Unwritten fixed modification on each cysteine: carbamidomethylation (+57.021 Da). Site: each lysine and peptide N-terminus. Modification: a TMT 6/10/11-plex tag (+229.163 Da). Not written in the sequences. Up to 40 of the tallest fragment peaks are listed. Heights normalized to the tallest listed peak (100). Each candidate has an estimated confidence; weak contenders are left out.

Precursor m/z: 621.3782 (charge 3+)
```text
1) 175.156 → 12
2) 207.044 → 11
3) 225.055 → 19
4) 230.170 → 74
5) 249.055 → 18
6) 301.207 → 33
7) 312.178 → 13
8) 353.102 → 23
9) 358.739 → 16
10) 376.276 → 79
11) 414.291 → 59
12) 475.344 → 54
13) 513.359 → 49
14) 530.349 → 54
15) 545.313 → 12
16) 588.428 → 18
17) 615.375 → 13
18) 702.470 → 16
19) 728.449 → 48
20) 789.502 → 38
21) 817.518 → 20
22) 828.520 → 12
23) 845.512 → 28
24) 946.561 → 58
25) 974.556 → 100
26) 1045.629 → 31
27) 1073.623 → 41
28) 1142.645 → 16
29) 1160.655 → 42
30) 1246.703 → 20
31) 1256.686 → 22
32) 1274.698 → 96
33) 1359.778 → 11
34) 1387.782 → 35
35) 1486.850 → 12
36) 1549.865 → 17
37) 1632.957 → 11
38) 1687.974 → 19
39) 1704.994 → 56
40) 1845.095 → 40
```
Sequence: KEEEVSNLVK (99%)
Theoretical neutral mass: 1861.1129 Da | Error: -0.1 ppm | Backbone bonds with an ion: 8 of 9 | Precursor neutral mass: 1861.113 Da
Explained peaks: 376.276 = y1; 475.344 = y2; 588.428 = y3; 702.470 = y4; 789.502 = y5; 358.739 = b2++; 845.512 = b3; 974.556 = b4; 1073.623 = b5; 1160.655 = b6; 1274.698 = b7; 1387.782 = b8; 1486.850 = b9; 1142.645 = b6-H2O; 1256.686 = b7-H2O; 817.518 = a3; 946.561 = a4; 1045.629 = a5; 1246.703 = a7; 1359.778 = a8; 615.375 = prec-H2O+++; 230.170 = tag ion

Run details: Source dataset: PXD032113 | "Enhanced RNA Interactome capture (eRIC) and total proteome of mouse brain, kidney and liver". The biological source of the sample is Mus musculus. The digesting enzyme was trypsin. Tandem mass spectra were obtained on Orbitrap Fusion Lumos.